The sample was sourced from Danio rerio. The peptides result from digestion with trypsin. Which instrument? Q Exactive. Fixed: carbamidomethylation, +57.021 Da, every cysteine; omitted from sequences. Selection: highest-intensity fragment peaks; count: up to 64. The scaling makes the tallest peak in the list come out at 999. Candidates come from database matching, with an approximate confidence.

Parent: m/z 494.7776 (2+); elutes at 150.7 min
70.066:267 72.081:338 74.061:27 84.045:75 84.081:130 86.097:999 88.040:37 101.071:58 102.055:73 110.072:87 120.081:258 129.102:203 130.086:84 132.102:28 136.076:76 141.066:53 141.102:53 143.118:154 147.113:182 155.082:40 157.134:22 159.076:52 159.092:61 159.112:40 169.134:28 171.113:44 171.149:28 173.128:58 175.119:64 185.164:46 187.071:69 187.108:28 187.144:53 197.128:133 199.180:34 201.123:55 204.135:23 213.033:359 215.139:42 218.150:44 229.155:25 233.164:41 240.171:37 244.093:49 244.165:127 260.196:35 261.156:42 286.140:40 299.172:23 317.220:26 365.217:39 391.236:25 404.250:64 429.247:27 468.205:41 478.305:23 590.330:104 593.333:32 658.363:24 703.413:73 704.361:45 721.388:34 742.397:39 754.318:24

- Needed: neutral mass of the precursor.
  The m/z less the proton mass (1.00728), all multiplied by 2, is 987.541 Da.

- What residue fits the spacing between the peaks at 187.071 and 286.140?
  Difference 99.069, in line with valine (V) (residue mass 99.068).

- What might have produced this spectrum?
  1. ADVLWSGIK (prob. 0.99)

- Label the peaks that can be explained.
  72.08: immonium V, 84.08: immonium K-NH3, 86.10: immonium L/I, 88.04: immonium D, 129.10: y1-H2O, 130.09: y1-NH3, 147.11: y1, 159.08: a2, 159.09: immonium W, 187.07: b2, 260.20: y2, 286.14: b3, 317.22: y3, 404.25: y4, 590.33: y5, 703.41: y6

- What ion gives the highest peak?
  m/z 86.097, ion immonium L/I, the immonium ion of leucine or isoleucine.

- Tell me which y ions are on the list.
  y1, y2, y3, y4, y5 and y6.

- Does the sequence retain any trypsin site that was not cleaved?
  Missed sites: 0.

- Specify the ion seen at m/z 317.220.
  The peak at m/z 317.220 is y3: the last 3 residues (GIK), charge 1+.